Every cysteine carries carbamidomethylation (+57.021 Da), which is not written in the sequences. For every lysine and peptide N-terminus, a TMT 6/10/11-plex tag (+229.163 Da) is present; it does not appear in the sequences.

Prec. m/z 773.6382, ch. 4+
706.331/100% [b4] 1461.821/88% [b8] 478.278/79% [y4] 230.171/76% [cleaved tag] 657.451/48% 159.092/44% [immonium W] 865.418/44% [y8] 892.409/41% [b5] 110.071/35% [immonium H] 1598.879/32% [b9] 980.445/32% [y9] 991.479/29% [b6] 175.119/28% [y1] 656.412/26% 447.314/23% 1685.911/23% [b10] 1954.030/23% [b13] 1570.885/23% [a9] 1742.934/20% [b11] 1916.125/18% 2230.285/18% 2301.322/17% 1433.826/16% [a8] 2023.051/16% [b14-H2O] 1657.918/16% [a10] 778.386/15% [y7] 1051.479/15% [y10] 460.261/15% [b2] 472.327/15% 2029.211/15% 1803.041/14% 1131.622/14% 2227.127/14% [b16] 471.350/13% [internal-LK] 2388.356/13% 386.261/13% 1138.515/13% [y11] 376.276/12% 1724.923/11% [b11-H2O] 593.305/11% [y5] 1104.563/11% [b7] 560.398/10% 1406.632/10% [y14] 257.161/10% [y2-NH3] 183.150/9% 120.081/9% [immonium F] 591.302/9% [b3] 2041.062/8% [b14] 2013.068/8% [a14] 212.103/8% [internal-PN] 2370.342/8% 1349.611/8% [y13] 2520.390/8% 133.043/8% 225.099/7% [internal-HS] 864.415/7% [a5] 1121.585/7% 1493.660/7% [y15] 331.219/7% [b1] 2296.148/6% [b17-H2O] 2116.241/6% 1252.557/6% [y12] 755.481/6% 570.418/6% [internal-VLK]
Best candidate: TEMDWVLKHSGPNSADSANDGFVR, 99%
Modified residues: only the fixed ones
Molecular formula: C128[13C]8H209N35[15N]2O43S
Precursor mass error: +0.1 ppm
Cleavages seen: 20 of 23
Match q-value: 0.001
Organism: Homo sapiens
Order not shown by the fragments: A18-N19, G21-V23

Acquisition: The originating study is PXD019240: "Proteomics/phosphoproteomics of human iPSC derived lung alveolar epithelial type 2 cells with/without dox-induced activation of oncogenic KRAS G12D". Derived from Homo sapiens. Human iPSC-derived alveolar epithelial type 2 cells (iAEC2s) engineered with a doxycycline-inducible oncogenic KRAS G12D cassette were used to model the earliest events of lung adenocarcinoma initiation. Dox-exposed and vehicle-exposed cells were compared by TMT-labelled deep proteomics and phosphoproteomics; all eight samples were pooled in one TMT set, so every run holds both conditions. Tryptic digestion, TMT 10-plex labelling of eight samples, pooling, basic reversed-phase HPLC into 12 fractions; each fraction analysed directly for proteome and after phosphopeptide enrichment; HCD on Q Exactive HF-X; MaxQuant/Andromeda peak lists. The sample: strain: iPSC line with NKX2-1 GFP and SFTPC tdTomato reporters; material: iPSC-derived alveolar epithelial type 2 cells; genotype: doxycycline-inducible KRAS G12D in AAVS1; extract: whole proteome; tmt mix: doxycycline vs vehicle. The digesting enzyme was trypsin. MS instrument: Q Exactive HF-X. Peaks come from MaxQuant's processed lists, in which most multiply charged fragments are given as 1+.